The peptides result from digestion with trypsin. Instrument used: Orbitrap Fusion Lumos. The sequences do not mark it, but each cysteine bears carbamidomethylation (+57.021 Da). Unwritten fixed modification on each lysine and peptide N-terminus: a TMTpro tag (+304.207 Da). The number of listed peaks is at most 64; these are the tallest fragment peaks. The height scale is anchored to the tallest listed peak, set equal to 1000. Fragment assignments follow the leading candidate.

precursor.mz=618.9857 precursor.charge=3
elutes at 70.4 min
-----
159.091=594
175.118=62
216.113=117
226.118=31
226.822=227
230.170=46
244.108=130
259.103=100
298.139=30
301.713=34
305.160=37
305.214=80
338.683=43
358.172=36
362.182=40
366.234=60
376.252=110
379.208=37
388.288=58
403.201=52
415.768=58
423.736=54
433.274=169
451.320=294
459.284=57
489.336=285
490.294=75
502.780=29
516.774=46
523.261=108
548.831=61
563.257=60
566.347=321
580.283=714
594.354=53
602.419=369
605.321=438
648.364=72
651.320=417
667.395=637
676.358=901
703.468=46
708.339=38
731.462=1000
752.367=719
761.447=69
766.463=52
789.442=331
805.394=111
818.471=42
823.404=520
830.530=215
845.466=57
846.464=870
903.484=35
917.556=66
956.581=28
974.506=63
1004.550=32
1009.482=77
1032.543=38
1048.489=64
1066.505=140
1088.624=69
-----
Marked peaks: Imm-W = 159.091, y1 = 175.118, GW-CO internal = 216.113, GW internal = 244.108, GGSG internal = 259.103, y2-NH3 = 305.160, whole tag = 305.214, y3-NH3 = 362.182, y3 = 379.208, y9-H2O²⁺ = 403.201, b1 = 433.274, b2 = 490.294, y5 = 523.261, y6-NH3 = 563.257, y6 = 580.283, b3 = 605.321, a4 = 648.364, y7 = 651.320, b4 = 676.358, y8 = 752.367, a5 = 761.447, b5 = 789.442, y9-H2O = 805.394, a6 = 818.471, y9 = 823.404, b6 = 846.464, a7 = 1004.550, y10 = 1009.482, b7 = 1032.543, y11-H2O = 1048.489, y11 = 1066.505
Sequences that fit:
  QGN(deam)ALGWATAGGSGFR: 0.99
Calculated mass: 1853.9345 Da
Explained intensity: 61%
Neutral mass: 1853.935 Da
Order not fixed by the main ion series: G12-S13, G14-F15